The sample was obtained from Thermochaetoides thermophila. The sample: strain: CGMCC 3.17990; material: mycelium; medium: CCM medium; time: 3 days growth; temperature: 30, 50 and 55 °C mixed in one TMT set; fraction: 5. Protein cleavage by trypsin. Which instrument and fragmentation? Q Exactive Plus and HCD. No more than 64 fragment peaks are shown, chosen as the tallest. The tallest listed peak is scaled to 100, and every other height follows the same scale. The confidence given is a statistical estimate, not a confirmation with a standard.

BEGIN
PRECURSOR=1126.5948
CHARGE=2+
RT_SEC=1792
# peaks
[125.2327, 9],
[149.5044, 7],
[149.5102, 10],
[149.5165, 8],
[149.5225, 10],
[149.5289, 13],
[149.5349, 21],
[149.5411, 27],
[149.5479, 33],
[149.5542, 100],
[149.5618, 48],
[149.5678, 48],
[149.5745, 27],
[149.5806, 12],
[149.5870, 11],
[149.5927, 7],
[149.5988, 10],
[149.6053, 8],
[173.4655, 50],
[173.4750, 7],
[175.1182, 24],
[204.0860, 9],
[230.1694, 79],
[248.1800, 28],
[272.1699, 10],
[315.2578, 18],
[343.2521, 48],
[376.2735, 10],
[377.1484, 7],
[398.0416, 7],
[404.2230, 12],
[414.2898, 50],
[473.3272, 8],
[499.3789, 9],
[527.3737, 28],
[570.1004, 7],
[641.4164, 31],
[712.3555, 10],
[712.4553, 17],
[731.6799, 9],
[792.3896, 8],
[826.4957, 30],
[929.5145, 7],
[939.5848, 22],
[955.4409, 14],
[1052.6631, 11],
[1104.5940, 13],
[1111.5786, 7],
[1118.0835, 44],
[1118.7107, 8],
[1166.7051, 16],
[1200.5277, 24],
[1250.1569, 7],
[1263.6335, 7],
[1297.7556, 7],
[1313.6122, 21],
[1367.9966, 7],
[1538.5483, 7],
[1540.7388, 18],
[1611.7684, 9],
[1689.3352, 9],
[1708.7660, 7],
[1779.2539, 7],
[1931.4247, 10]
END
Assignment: (tmt)-LAINANIINMYGTTETQR (confident, 99%)
Precursor mass error: -3.7 ppm; Share of listed intensity explained: 45%; Backbone bonds with an ion: 13 of 17; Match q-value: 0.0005; Protein match: Alpha-aminoadipate reductase (CTHT_0055440, G0SC05); Neutral mass: 2251.175 Da; Order not shown by the fragments: G12-E15, T16-Q17
Ion assignments: y1 = 175.1182 | y3 = 404.2230 | y7 = 792.3896 | y8 = 955.4409 | y10 = 1200.5277 | y11 = 1313.6122 | y13 = 1540.7388 | y14 = 1611.7684 | b1 = 343.2521 | b2 = 414.2898 | b3 = 527.3737 | b4 = 641.4164 | b5 = 712.4553 | b6 = 826.4957 | b7 = 939.5848 | b8 = 1052.6631 | b9 = 1166.7051 | b10 = 1297.7556 | a1 = 315.2578 | a3 = 499.3789 | parent-NH3++ = 1118.0835 | cleaved tag = 230.1694